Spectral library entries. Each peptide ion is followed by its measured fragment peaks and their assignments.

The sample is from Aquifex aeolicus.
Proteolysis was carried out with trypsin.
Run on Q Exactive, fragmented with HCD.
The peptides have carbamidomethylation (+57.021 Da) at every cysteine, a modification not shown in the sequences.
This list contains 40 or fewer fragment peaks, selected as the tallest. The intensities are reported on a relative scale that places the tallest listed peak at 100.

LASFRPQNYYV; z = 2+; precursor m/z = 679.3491
[157.134:45] <a2>
[181.096:12]
[183.150:13]
[185.129:33] <b2>
[185.165:29]
[187.145:17]
[215.139:26]
[255.087:12]
[261.457:11]
[264.124:12]
[271.202:12]
[281.149:62] <y2>
[285.155:16]
[299.136:15]
[345.131:15]
[448.741:14] <b8-H2O²⁺>
[457.748:23] <b8²⁺>
[525.281:27]
[539.277:24] <b9²⁺>
[575.329:22] <b5>
[676.613:13]
[730.366:24]
[756.448:15]
[762.370:17]
[793.887:14]
[800.443:30] <b7>
[914.482:77] <b8>
[1046.998:22]
[1049.553:86] <a9>
[1050.574:28]
[1077.545:100] <b9>
[1086.527:18] <y8>
[1173.576:36] <y9>
[1244.594:19] <y10>
Match probability: 99%

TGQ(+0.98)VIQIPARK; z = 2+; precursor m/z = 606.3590
[159.077:26] <b2>
[185.165:4] <internal VI-CO>
[187.071:6] <internal GQ(+0.98)>
[213.160:3] <internal VI>
[229.118:11] <internal Q(+0.98)V>
[242.150:7] <internal IQ>
[260.125:4] <a3>
[270.108:4] <b3-H2O>
[286.140:8] <internal GQ(+0.98)V>
[288.119:86] <b3>
[341.219:4] <internal VIQ>
[343.208:8]
[356.728:3] <y6²⁺>
[359.192:17] <a4>
[369.177:6] <b4-H2O>
[387.187:49] <b4>
[401.202:3]
[413.268:7] <y7²⁺>
[454.274:6] <y4-NH3>
[455.246:4]
[456.296:4]
[462.803:7] <y8²⁺>
[471.304:81] <y4>
[482.263:3] <b5-H2O>
[500.271:12] <b5>
[527.330:5] <y9²⁺>
[555.834:6] <y10²⁺>
[584.391:42] <y5>
[610.320:4] <b6-H2O>
[628.330:12] <b6>
[694.437:4]
[695.424:9] <y6-NH3>
[697.436:7]
[712.447:100] <y6>
[741.411:5] <b7>
[808.503:3] <y7-NH3>
[825.530:86] <y7>
[924.599:27] <y8>
[1053.643:5] <y9>
[1110.664:3] <y10>
Match probability: 99%